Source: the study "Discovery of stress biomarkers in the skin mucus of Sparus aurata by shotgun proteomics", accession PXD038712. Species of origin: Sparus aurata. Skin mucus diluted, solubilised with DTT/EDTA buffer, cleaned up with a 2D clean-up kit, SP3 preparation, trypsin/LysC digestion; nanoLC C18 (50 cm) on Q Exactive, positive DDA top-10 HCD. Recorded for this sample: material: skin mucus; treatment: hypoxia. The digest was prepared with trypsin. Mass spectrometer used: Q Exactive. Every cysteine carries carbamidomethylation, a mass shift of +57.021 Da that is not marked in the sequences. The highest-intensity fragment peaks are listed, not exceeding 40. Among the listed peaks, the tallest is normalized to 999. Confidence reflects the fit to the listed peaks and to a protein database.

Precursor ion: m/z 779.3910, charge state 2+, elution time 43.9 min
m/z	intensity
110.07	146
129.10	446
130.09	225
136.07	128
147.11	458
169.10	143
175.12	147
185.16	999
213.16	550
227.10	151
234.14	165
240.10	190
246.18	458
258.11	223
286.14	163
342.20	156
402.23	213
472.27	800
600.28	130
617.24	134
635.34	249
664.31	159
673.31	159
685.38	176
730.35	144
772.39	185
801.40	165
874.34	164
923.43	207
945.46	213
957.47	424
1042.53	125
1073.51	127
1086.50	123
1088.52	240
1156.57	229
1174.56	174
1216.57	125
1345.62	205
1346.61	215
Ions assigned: 147.11 -> y1+, 246.18 -> y2+, 472.27 -> y4+, 635.34 -> y5+, 772.39 -> y6+, 957.47 -> y8+, 1088.52 -> y9+, 1216.57 -> y10+, 1345.62 -> y11+, 673.31 -> y11++, 213.16 -> b2+, 342.20 -> b3+, 923.43 -> b8+, 1086.50 -> b9+, 129.10 -> y1-H2O+, 130.09 -> y1-NH3+, 600.28 -> y10-NH3++, 664.31 -> y11-H2O++, 185.16 -> a2+, 227.10 -> int(PE), 240.10 -> int(EQ-H2O), 258.11 -> int(EQ), 110.07 -> immonium H, 136.07 -> immonium Y, 1346.61 -> y11+ iso1
ID: VIEQMGQHYPEVK
Estimated probability: 99%
Modified residues: none
Molecular formula: C69H108N18O21S
Calculated mass: 1556.7657 Da
Precursor error: +1.1 ppm
Explained intensity: 75%
Bonds covered: 9 of 12
Protein match: RNA helicase (DDX19B, A0A671WUS6)
Position in protein: 194-206
Taxon: Sparus aurata
Order not shown by the fragments: V1-I2, G6-Q7, P10-E11
Another precursor seems to contribute: VDAVTQGSPACGAGLR/2 at m/z 779.89, with 175.12 -> y1+, 286.14 -> b3+, 801.40 -> y8+, 945.46 -> y10+, 1073.51 -> y11+, 1174.56 -> y12+